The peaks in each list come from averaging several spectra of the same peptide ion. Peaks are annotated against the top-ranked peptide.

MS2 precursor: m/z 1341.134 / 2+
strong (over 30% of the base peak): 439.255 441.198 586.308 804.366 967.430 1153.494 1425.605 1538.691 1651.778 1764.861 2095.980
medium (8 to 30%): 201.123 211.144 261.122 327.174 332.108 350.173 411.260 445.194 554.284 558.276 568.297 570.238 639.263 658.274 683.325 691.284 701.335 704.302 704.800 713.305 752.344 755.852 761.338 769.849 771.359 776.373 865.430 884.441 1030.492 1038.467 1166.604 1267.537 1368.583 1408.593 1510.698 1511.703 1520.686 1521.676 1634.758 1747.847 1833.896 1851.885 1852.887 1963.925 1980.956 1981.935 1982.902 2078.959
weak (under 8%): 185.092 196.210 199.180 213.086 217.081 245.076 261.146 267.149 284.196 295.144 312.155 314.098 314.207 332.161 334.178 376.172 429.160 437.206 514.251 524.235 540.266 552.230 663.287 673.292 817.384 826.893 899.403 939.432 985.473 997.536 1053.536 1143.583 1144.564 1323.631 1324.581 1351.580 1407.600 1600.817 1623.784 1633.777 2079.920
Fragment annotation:
- 261.146: y2 +IE
- 376.172: y3 +D
- 586.308: y5 +PL
- 701.335: y6 +D
- 1030.492: y9 +LSE
- 1143.583: y10 +I
- 295.144: b2 +FF
- 691.284: b6
- 804.366: b7 +L
- 967.430: b8 +Y
- 1038.467: b9 +A
- 1153.494: b10 +D
- 1267.537: b11 +N
- 1368.583: b12 +T
- 1425.605: b13 +G
- 713.305: b13^2
- 1538.691: b14 +I
- 769.849: b14^2
- 1651.778: b15 +I
- 1764.861: b16 +L
- 1851.885: b17 +S
- 2095.980: b19 +ED
- 568.297: y5-H2O
- 683.325: y6-H2O
- 899.403: y8-H2O
- 1407.600: b13-H2O
- 1408.593: b13-NH3
- 704.302: b13-H2O^2
- 704.800: b13-NH3^2
- 1520.686: b14-H2O
- 1521.676: b14-NH3
- 761.338: b14-NH3^2
- 1633.777: b15-H2O
- 1634.758: b15-NH3
- 817.384: b15-H2O^2
- 1747.847: b16-NH3
- 1833.896: b17-H2O
- 1963.925: b18-NH3
- 267.149: a2
- 663.287: a6
- 776.373: a7
- 939.432: a8
- 1510.698: a14
- 1623.784: a15
- 185.092: internal-DP-CO
- 201.123: internal-LS
- 211.144: internal-PL
- 213.086: internal-DP
- 217.081: internal-SE
- 245.076: internal-ED
- 284.196: internal-GII
- 314.098: internal-SED-H2O
- 314.207: internal-ILS
- 332.108: internal-SED
- 429.160: internal-SEDP
- 439.255: internal-PLDI
- 441.198: internal-DPLD
- 445.194: internal-LSED
- 1511.703: a14 M+1
- 1852.887: b17 M+1
Matches:
1. FFSGDHLYADNTGIILSEDPLDIE (99%)
Modified residues: none
Formula: C121H177N27O42
Calculated monoisotopic mass: 2680.2544 Da
Share of listed intensity explained: 75%
Backbone bonds with an ion: 17 of 23

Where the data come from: The sample was sourced from Escherichia coli. For these spectra the fragmentation method was HCD.